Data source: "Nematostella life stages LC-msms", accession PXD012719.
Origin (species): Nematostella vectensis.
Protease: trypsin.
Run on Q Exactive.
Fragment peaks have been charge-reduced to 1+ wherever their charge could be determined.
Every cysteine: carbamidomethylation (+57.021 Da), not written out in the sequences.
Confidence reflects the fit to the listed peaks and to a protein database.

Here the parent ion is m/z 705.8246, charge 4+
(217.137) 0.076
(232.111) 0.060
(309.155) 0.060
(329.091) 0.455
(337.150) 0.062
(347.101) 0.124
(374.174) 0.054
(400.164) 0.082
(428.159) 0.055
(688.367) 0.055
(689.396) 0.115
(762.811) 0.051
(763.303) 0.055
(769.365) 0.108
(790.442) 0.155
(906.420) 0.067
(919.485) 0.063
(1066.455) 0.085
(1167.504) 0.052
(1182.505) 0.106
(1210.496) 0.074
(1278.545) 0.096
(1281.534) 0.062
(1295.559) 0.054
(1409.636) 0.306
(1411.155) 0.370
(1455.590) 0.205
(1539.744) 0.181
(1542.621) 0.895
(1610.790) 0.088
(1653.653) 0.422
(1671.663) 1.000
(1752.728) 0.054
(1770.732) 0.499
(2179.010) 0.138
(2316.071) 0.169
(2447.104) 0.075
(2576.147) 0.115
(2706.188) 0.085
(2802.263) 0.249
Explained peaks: 689.396 [y6], 790.442 [y7], 919.485 [y8], 1539.744 [y14], 1610.790 [y15], 2179.010 [y21], 2316.071 [y22], 2447.104 [y23], 2576.147 [y24], 374.174 [b3], 1210.496 [b11], 1281.534 [b12], 1066.455 [b20++], 217.137 [a2], 1182.505 [a11]
Putative IDs:
#1 LMEMHGEASSHATTTTTDETGTKIDR (confidence 90%)
PTMs: none; Elemental formula: C113H186N34O46S2; Calculated mass: 2819.2702 Da; Precursor error: -0.3 ppm; Intensity explained: 22%; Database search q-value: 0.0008; Protein match: Small ribosomal subunit protein eS1 (v1g242621, A7S3J7); Location: 227-252; Precursor neutral mass: 2819.269 Da; Order not shown by the fragments: L1-M2, G6-H11, T13-D18, G21-R26